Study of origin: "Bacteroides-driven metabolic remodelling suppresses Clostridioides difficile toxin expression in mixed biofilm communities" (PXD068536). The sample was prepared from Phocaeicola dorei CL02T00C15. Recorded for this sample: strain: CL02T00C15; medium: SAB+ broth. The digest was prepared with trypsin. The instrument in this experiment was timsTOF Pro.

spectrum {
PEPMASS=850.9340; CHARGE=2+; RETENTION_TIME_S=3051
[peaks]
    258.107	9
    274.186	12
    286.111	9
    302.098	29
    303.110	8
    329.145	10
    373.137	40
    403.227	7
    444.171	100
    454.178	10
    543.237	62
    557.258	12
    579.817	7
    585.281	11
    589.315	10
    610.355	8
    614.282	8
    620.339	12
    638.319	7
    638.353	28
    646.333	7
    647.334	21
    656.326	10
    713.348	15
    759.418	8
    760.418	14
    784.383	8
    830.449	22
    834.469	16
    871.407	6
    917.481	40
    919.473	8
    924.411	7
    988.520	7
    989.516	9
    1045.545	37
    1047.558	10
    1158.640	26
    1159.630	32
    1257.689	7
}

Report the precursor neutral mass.
Evaluating 2 × (m/z − 1.00728) gives 1699.853 Da.

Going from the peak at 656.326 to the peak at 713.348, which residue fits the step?
The residue matching the gap of 57.022 is glycine (G), residue mass 57.021.

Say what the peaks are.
{"444.171": "b5", "543.237": "b6", "373.137": "b4", "917.481": "y8", "1045.545": "y10", "302.098": "b3", "1158.640": "y11", "830.449": "y7", "713.348": "b8", "274.186": "y2", "620.339": "y12-H2O^2", "656.326": "b7", "329.145": "internal ADAA", "589.315": "y4", "258.107": "internal ADA", "989.516": "y9 M+1", "784.383": "b9", "759.418": "y6", "988.520": "y9", "1257.689": "y12", "579.817": "y11^2", "638.319": "b7-H2O", "403.227": "y3", "646.333": "y5", "871.407": "b10"}

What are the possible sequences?
DADAAVLGASALGWEVR, very high

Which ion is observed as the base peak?
That's b5 at m/z 444.171, in other words the first 5 residues (DADAA), charge 1+.